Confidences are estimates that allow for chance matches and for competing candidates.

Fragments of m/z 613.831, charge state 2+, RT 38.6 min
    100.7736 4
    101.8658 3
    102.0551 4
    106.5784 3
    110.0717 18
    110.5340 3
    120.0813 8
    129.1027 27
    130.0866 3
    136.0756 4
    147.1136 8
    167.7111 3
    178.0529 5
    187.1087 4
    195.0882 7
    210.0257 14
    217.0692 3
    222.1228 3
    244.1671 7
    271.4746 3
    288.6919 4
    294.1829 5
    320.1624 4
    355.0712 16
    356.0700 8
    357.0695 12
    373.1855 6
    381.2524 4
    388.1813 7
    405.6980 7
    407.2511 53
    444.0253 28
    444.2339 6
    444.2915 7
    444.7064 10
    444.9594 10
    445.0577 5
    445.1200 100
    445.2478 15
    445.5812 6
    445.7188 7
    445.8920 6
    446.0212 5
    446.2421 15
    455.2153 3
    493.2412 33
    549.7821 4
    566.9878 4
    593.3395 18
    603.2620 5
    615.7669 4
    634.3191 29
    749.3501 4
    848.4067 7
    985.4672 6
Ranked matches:
#1 KLHVDPENFK (0.99)
PTMs: none; Chemical formula: C56H87N15O16; Matched intensity: 29%; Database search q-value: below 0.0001; Precursor neutral mass: 1225.647 Da; Order taken from the database: P6-N8
Interpreted peaks: y1 147.1136, y2 294.1829, y5 634.3191, y6 749.3501, y7 848.4067, y8 985.4672, y8++ 493.2412, y9++ 549.7821, b5 593.3395, y1-H2O 129.1027, y1-NH3 130.0866, imm(E) 102.0551, imm(H) 110.0717, imm(F) 120.0813

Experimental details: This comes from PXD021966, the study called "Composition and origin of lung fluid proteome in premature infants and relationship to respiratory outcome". Sample organism: Homo sapiens. Global proteomics of tracheal aspirate and plasma from intubated extremely premature infants with lung injury, to find the composition and origin of lung fluid proteins and candidate biomarkers of later respiratory outcome. This deposit contains tracheal aspirate and plasma runs from different infants. Recorded for this sample: material: tracheal aspirate; clinical group: intubated premature infant with lung injury. The peptides result from digestion with trypsin. Precursors were fragmented using HCD; instrument: Q Exactive.